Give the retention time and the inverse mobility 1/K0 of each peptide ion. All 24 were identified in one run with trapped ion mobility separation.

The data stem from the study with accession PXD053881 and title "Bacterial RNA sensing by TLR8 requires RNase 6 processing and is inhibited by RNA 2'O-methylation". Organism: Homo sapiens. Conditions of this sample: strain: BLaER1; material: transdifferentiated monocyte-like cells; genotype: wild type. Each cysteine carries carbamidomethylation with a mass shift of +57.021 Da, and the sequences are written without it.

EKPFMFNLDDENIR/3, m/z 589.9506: 67.7 min, 1/K0 0.840
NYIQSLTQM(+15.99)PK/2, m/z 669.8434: 44.4 min, 1/K0 0.979
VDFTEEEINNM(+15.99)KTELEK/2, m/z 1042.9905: 47.0 min, 1/K0 1.206
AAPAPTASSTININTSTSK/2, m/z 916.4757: 35.6 min, 1/K0 1.151
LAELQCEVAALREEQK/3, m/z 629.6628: 55.7 min, 1/K0 0.924
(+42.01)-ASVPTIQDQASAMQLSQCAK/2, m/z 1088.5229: 63.4 min, 1/K0 1.210
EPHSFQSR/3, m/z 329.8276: 4.5 min, 1/K0 0.667
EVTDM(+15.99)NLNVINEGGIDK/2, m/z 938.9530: 54.6 min, 1/K0 1.107
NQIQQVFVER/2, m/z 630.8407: 42.7 min, 1/K0 0.934
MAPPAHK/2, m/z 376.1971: 11.3 min, 1/K0 0.715
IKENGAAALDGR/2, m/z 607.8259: 10.2 min, 1/K0 0.902
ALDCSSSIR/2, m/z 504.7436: 12.6 min, 1/K0 0.846
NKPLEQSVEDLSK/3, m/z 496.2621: 32.4 min, 1/K0 0.810
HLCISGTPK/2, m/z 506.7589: 11.1 min, 1/K0 0.860
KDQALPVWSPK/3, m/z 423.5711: 37.8 min, 1/K0 0.706
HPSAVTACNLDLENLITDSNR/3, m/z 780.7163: 72.9 min, 1/K0 0.917
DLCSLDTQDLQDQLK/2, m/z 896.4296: 69.1 min, 1/K0 1.110
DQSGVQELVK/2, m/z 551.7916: 31.0 min, 1/K0 0.875
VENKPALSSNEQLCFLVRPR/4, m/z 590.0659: 57.0 min, 1/K0 0.894
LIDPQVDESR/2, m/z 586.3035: 27.0 min, 1/K0 0.886
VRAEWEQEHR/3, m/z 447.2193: 8.1 min, 1/K0 0.749
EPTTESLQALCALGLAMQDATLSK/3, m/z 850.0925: 91.8 min, 1/K0 1.060
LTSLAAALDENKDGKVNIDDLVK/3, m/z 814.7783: 72.5 min, 1/K0 1.035
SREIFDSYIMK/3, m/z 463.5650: 51.9 min, 1/K0 0.754